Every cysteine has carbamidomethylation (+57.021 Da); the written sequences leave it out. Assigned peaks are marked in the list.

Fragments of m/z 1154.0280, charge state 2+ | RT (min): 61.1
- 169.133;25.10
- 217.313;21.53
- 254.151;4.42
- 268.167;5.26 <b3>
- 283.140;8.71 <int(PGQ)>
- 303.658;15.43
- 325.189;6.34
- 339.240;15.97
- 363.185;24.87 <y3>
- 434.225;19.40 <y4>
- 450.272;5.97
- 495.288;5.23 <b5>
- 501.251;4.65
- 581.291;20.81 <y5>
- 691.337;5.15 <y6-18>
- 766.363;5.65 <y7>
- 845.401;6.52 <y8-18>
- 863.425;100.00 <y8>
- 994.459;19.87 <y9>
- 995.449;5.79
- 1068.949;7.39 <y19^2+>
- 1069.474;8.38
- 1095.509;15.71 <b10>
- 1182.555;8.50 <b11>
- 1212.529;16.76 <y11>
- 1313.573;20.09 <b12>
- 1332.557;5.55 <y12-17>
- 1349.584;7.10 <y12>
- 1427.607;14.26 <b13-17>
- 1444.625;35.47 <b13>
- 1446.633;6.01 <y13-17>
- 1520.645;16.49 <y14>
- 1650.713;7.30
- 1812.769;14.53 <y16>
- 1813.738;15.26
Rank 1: LGPVQYEGNHSMMPGQFASEK - near certain
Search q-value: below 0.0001
Protein match: ATP-dependent zinc metalloprotease FtsH (ftsH, Q8DWM7)
Position in protein: 545-565
Precursor neutral mass: 2306.041 Da
Stretches of unproven order: L1-G2, V4-Q5, Y6-E7, G8-N9, G15-Q16, S19-K21

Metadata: Biological source: Streptococcus mutans serotype C. Sample details: material: cytoplasmic membrane; medium: Terleckyj defined medium; genotype: wild type. The digest was prepared with trypsin. Instrument = Q Exactive HF.